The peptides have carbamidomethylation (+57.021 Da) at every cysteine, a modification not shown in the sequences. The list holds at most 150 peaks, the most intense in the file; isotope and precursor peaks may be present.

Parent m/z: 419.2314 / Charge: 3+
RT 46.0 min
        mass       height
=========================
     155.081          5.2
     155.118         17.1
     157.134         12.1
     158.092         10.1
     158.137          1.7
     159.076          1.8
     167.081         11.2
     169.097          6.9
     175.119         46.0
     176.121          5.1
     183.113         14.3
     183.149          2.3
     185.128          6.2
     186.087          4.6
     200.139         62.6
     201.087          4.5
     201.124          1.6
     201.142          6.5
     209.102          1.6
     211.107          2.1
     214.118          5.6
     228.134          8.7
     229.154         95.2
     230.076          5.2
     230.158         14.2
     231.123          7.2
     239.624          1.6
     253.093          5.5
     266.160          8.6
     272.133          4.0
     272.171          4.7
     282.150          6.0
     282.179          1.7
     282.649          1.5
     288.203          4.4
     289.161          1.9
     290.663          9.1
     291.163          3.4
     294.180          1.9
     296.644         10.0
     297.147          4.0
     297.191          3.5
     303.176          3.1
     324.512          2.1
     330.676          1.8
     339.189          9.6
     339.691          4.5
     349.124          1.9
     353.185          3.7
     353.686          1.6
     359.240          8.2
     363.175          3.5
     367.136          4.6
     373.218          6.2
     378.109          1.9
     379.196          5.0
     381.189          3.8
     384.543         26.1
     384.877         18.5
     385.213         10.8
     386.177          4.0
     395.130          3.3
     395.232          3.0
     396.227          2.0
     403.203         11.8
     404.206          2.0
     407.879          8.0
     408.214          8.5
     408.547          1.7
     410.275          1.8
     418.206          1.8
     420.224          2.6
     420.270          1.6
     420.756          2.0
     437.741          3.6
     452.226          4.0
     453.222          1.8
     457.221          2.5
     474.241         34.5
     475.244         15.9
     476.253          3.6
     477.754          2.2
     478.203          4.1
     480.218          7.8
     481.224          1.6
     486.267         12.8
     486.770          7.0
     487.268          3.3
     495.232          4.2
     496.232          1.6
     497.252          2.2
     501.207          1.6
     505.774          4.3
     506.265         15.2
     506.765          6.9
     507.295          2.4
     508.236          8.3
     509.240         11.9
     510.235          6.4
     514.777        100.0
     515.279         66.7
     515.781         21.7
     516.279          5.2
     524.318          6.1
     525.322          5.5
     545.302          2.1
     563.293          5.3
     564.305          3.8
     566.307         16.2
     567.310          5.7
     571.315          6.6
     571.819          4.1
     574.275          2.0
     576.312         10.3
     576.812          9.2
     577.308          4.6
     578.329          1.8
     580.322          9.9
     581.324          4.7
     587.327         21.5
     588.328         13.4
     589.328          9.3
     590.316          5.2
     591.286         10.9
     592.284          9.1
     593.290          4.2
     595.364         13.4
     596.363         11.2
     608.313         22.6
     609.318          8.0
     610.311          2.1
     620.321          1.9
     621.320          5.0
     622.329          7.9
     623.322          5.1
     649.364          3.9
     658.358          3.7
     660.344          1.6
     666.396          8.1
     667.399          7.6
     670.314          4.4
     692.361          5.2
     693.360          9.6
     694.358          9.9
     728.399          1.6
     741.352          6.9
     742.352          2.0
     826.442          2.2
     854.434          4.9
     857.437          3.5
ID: NIGPERTEAIR
Est. probability: 99%
Mods: none
Molecular formula: C52H90N18O18
Monoisotopic mass: 1254.6680 Da
Share of listed intensity explained: 33%
Protein's organism: Ruegeria pomeroyi
Precursor neutral mass: 1254.672 Da
Stretches of unproven order: R6-E8
What each peak is: y(1)-NH3 (158.092), y(1) (175.119), y(1) isotope (176.121), a(2) (200.139), a(2) isotope (201.142), b(2)-NH3 (211.107), b(2) (228.134), y(2) (288.203), y(8) 3+ (324.512), y(3) (359.240), y(6) 2+ (373.218), y(7) 2+ (437.741), y(8)-NH3 2+ (477.754), y(8) 2+ (486.267), y(8) 2+ isotope (486.770), y(8) 2+ 2nd isotope (487.268), y(9)-H2O 2+ (505.774), y(9)-NH3 2+ (506.265), y(9)-NH3 2+ isotope (506.765), y(9) 2+ (514.777), y(9) 2+ isotope (515.279), y(9) 2+ 2nd isotope (515.781), y(9) 2+ 3rd isotope (516.279), y(10) 2+ (571.315), y(10) 2+ isotope (571.819), y(6)-NH3 (728.399)

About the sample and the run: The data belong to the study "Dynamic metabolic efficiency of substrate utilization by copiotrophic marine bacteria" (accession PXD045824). Species in the dataset: Alteromonas macleodii and Ruegeria pomeroyi DSS-3. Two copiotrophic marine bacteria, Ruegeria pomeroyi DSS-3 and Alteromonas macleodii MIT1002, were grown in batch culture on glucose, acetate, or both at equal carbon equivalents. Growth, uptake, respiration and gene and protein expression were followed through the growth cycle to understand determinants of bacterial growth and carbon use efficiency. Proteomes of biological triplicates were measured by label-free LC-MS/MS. Recorded for this sample: strain: DSS-3; material: cells; medium: acetate. Enzymatic digestion was performed using trypsin. Mass spectrometer used: Orbitrap Fusion.